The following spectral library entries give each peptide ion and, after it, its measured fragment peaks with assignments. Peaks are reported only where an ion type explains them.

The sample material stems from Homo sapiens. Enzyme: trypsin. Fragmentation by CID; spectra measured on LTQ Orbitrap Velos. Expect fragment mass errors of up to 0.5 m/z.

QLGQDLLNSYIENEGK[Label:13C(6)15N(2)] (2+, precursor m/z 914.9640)
```text
> 409.2 9 [b4-H2O]
> 438.2 9 [y4-NH3]
> 455.2 19 [y4]
> 524.2 22 [b5-H2O]
> 525.2 41 [b5-NH3]
> 526.2 20 [b5-NH3 iso1]
> 566.2 9 [y5-H2O]
> 584.3 32 [y5]
> 585.2 12 [y5 iso1]
> 638.2 35 [b6-NH3]
> 639.2 12 [b6-NH3 iso1]
> 697.4 31 [y6]
> 698.4 12 [y6 iso1]
> 751.4 19 [b7-NH3]
> 860.3 31 [y7]
> 947.4 41 [y8]
> 948.5 30 [y8 iso1]
> 1043.4 11 [y9-H2O]
> 1061.4 100 [y9]
> 1062.4 52 [y9 iso1]
> 1114.5 9 [b10-H2O]
> 1156.6 9 [y10-H2O]
> 1157.5 12 [y10-NH3]
> 1174.5 52 [y10]
> 1175.5 44 [y10 iso1]
> 1227.6 15 [b11-H2O]
> 1228.5 19 [b11-NH3]
> 1229.5 9 [b11-NH3 iso1]
> 1287.7 26 [y11]
> 1357.6 16 [b12-NH3]
> 1402.4 20 [y12]
> 1403.6 21 [y12 iso1]
> 1587.6 22 [y14]
> 1588.7 25 [y14 iso1]
```
Conf.: 99%

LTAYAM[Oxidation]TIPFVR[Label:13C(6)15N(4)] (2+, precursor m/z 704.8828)
```text
> 502.2 6 [b5-H2O]
> 528.2 100 [y4]
> 529.2 18 [y4 iso1]
> 641.4 16 [y5]
> 649.3 11 [b6-H2O]
> 667.3 8 [b6]
> 742.4 18 [y6]
> 743.5 8 [y6 iso1]
> 750.3 7 [b7-H2O]
> 768.2 12 [b7]
> 769.2 6 [b7 iso1]
> 863.4 26 [b8-H2O]
> 864.4 10 [b8-H2O iso1]
> 889.5 17 [y7]
> 890.5 6 [y7 iso1]
> 960.5 22 [y8]
> 961.5 8 [y8 iso1]
> 1123.4 10 [y9]
```
Conf.: 99%